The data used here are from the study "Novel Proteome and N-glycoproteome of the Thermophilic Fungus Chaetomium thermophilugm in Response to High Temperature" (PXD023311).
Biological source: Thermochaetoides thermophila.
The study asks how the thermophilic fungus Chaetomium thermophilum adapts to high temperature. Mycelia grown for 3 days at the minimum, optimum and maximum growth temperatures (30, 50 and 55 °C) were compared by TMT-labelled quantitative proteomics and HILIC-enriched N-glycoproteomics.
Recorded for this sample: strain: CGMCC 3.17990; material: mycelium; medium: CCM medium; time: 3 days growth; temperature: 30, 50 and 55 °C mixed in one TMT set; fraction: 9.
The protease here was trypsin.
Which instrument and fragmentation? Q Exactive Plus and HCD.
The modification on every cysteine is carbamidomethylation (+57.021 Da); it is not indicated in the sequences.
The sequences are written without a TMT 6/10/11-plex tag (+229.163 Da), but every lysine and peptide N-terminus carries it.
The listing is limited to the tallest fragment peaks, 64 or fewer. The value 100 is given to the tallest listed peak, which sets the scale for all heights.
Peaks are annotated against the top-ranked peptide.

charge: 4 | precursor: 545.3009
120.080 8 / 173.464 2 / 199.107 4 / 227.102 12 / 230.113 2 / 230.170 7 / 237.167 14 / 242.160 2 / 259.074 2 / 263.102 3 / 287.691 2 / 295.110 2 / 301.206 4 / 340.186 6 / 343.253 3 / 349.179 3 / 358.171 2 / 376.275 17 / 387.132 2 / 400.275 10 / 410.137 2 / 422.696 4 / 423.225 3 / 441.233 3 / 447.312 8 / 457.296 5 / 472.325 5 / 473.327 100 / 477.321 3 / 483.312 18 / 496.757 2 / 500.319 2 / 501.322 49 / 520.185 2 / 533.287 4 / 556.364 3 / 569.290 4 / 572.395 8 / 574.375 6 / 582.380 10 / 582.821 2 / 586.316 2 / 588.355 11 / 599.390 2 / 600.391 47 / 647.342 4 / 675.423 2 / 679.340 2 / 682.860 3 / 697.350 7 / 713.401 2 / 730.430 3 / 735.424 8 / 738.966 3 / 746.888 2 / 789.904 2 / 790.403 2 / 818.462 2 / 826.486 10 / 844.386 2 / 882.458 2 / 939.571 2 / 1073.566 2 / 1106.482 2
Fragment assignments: 376.28 y1 +K, 473.33 y2 +P, 237.17 y2(2+), 588.36 y3 +D, 735.42 y4 +F, 882.46 y5 +M[+15.9949], 789.90 y11(2+), 301.21 b1 +A, 400.28 b2 +V, 501.32 b3 +T, 600.39 b4 +V, 826.49 b6 +PE, 939.57 b7 +L, 818.46 y5-CH4SO, 496.76 y6-H2O(2+), 483.31 b3-H2O, 582.38 b4-H2O, 572.40 a4, 199.11 internal PE-CO, 227.10 internal PE, 230.11 internal TQ, 263.10 internal FD, 295.11 internal M[+15.9949]F, 340.19 internal PEL, 358.17 internal TQQ, 410.14 internal M[+15.9949]FD, 441.23 internal PELT, 569.29 internal PELTQ, 697.35 internal PELTQQ, 120.08 immonium F, 230.17 tag ion, 790.40 y11(2+) isotope
Hits:
#1 AVTVPELTQQM[+15.9949]FDPK (0.99)
Modified residues: oxidation on M11
Molecular formula: C92[13C]8H162N20[15N]2O29S
Calculated mass: 2177.1808 Da
Backbone bonds with an ion: 11 of 14
Taxon: Chaetomium thermophilum
Order not shown by the fragments: P5-E6, T8-Q10